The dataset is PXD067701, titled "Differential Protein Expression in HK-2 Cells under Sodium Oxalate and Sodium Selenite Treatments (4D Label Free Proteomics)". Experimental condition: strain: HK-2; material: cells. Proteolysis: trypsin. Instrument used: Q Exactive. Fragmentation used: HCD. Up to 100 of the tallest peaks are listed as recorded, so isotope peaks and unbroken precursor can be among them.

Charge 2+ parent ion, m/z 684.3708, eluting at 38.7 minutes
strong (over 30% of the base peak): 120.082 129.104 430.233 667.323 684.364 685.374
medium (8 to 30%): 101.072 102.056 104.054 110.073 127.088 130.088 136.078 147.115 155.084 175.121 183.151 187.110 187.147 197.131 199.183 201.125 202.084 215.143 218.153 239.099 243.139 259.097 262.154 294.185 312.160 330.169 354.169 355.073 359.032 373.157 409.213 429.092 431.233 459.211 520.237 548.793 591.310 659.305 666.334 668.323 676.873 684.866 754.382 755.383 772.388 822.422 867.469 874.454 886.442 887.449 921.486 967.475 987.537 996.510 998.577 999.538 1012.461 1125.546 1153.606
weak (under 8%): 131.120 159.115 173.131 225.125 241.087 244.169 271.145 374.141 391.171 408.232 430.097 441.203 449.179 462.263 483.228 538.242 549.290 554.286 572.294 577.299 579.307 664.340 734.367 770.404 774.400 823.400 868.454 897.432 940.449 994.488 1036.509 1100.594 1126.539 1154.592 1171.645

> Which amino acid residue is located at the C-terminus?
Residue: lysine (K).

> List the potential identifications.
1. LTGPLNLNDPDAK	0.99

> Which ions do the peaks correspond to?
y1-H2O 129.10, y1-NH3 130.09, y1 147.12, a2 187.15, b2-H2O 197.13, y2-NH3 201.13, b2 215.14, y2 218.15, a3 244.17, y4 430.23, y4 M+1 431.23, y10²⁺ 548.79, y10²⁺ M+1 549.29, y11²⁺ 577.30, b6-NH3 579.31, y6 659.31, y7-H2O 754.38, y7-H2O M+1 755.38, y7 772.39, y8 886.44, y8 M+1 887.45, b9-NH3 921.49, y9 999.54, y11 1153.61

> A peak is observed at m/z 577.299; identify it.
m/z 577.299 is labelled y11²⁺, which refers to the last 11 residues (GPLNLNDPDAK), charge 2+.

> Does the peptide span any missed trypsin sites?
None present.

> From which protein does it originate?
Vacuolar fusion protein CCZ1 homolog (CCZ1, P86791), residues 283 to 295.